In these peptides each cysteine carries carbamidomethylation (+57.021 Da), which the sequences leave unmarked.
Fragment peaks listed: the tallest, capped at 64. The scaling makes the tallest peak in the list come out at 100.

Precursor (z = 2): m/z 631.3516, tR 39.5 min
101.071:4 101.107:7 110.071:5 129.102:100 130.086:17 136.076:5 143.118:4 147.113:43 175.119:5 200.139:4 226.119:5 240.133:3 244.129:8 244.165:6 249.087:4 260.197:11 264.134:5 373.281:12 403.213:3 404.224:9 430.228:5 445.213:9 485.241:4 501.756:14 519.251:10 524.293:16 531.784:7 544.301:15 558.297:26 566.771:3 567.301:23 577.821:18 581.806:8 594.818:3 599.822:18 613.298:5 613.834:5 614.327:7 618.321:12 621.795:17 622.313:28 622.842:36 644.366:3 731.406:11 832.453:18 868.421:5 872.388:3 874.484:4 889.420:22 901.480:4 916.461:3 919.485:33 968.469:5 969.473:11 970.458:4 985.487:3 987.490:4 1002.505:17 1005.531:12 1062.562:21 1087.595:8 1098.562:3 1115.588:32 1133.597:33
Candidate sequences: {"KAGMTREDLLK": "confident"}
Formula: C53H96N16O17S; Precursor mass error: +2.1 ppm; Matched intensity: 57%; Bond coverage: 6 of 10; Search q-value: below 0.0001; Precursor neutral mass: 1260.689 Da; Residues whose order the peaks leave open: M4-D8
Marked peaks:
101.071 4 unassigned
101.107 7 a1
110.071 5 unassigned
129.102 100 y1-H2O
130.086 17 y1-NH3
136.076 5 unassigned
143.118 4 unassigned
147.113 43 y1
175.119 5 unassigned
200.139 4 b2
226.119 5 unassigned
240.133 3 b3-NH3
244.129 8 unassigned
244.165 6 unassigned
249.087 4 unassigned
260.197 11 y2
264.134 5 unassigned
373.281 12 y3
403.213 3 unassigned
404.224 9 unassigned
430.228 5 unassigned
445.213 9 b8^2+
485.241 4 unassigned
501.756 14 b9^2+
519.251 10 unassigned
524.293 16 unassigned
531.784 7 y9^2+
544.301 15 unassigned
558.297 26 b10^2+
566.771 3 unassigned
567.301 23 y10^2+
577.821 18 unassigned
581.806 8 unassigned
594.818 3 unassigned
599.822 18 unassigned
613.298 5 unassigned
613.834 5 unassigned
614.327 7 unassigned
618.321 12 unassigned
621.795 17 unassigned
622.313 28 unassigned
622.842 36 parent-NH3^2+
644.366 3 unassigned
731.406 11 unassigned
832.453 18 unassigned
868.421 5 unassigned
872.388 3 b8-NH3
874.484 4 unassigned
889.420 22 b8
901.480 4 unassigned
916.461 3 unassigned
919.485 33 unassigned
968.469 5 unassigned
969.473 11 unassigned
970.458 4 unassigned
985.487 3 unassigned
987.490 4 unassigned
1002.505 17 b9
1005.531 12 y8
1062.562 21 y9
1087.595 8 a10
1098.562 3 b10-NH3
1115.588 32 b10
1133.597 33 y10

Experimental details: The study asks how gut Bacteroides and Parabacteroides hosts adapt to persistent phage infection (crAss-like and other phages), allowing phage and host to coexist. Four phage-host pairs were serially co-cultured with phage, or without phage as controls, for 5 days in FAB medium, with 4 biological replicates each. Cell pellets and culture supernatants were collected at mid-log phase on day 5 for proteomics. The protein sample was treated with trypsin for digestion. The peptide ions were fragmented by HCD; the mass spectrometer was Orbitrap Exploris 480.